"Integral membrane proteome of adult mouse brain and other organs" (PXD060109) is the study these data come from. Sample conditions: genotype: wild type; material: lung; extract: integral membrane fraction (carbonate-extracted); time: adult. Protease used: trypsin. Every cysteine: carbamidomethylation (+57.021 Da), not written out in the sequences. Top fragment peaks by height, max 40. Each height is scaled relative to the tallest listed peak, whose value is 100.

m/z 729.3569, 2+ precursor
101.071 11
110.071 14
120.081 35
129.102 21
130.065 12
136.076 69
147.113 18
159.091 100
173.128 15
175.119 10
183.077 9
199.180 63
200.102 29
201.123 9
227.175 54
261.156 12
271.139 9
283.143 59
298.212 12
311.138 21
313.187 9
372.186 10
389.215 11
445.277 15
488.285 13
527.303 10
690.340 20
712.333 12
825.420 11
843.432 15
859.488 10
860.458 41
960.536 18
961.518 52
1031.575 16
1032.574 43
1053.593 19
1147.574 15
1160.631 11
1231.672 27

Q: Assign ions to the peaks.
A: 147.113 [y1], 261.156 [y2], 389.215 [y3], 488.285 [y4], 690.340 [y6], 860.458 [y8], 1147.574 [y10], 311.138 [b2], 129.102 [y1-H2O], 372.186 [y3-NH3], 843.432 [y8-NH3], 283.143 [a2], 173.128 [internal-LS-CO], 201.123 [internal-LS], 101.071 [immonium Q], 120.081 [immonium F], 136.076 [immonium Y], 159.091 [immonium W]

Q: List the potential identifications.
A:
1. YFWTGLSDVQNK (prob. 0.99)
Probable co-eluting peptide: ILAQATSDLVNAIK/2 at m/z 728.92, with 227.175 [b2], 298.212 [b3], 445.277 [y4], 859.488 [y8], 960.536 [y9], 1031.575 [y10]